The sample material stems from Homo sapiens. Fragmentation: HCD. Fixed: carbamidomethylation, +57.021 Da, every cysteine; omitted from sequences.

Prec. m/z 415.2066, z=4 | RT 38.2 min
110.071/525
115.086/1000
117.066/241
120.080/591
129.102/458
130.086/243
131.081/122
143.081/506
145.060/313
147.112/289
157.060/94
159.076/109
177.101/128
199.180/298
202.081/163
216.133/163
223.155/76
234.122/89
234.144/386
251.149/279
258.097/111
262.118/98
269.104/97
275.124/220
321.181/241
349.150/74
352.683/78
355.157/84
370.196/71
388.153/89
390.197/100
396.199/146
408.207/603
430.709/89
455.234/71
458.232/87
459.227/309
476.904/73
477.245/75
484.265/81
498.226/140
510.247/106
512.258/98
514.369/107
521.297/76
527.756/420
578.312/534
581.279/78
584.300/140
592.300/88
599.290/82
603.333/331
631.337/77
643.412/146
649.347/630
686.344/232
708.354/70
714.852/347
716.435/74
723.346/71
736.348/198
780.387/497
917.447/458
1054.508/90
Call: AASGGFLHHMAGLSSSK
Assignment confidence: near certain, 99%
Chemical formula: C71H112N22O22S
Error: -4.2 ppm
Explained intensity: 76%
Protein match: Polymerase delta-interacting protein 3 (POLDIP3, Q9BY77)
Protein positions: 202-218
Protein's organism: Homo sapiens
Neutral mass: 1656.797 Da
Residues the ladder does not order: G5-F6, G12-L13
Labelled peaks: 147.112 -> y1, 234.144 -> y2, 408.207 -> y4, 578.312 -> y6, 649.347 -> y7, 780.387 -> y8, 917.447 -> y9, 459.227 -> y9^2, 1054.508 -> y10, 527.756 -> y10^2, 584.300 -> y11^2, 686.344 -> y13^2, 714.852 -> y14^2, 476.904 -> y14^3, 143.081 -> b2, 129.102 -> y1-18, 130.086 -> y1-17, 216.133 -> y2-18, 390.197 -> y4-18, 631.337 -> y7-18, 430.709 -> b9-18^2, 115.086 -> a2, 117.066 -> internal SG-28, 131.081 -> internal AS-28, 145.060 -> internal SG, 159.076 -> internal AS, 202.081 -> internal SGG, 223.155 -> internal LH-28, 251.149 -> internal LH, 262.118 -> internal GGF, 269.104 -> internal HM, 275.124 -> internal HH, 349.150 -> internal SGGF, 110.071 -> imm. H, 120.080 -> imm. F